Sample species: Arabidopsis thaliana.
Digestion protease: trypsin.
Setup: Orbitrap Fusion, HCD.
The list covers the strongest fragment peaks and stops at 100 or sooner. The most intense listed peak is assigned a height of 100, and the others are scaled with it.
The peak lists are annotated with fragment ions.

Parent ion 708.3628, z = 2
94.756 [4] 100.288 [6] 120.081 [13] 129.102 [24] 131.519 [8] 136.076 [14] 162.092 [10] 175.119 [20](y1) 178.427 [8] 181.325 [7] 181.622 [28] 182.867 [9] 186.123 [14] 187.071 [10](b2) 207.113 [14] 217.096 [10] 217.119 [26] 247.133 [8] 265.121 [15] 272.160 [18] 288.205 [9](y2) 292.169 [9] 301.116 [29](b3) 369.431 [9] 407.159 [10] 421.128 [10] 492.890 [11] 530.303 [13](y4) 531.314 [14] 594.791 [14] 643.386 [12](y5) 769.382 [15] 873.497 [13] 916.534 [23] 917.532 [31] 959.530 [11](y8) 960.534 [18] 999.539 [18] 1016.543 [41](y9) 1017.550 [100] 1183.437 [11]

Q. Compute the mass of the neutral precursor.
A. M = (m/z − 1.00728) × 2 = 1414.711 Da.

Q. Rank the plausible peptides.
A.
  ADNVGSTQLQNIR, 99%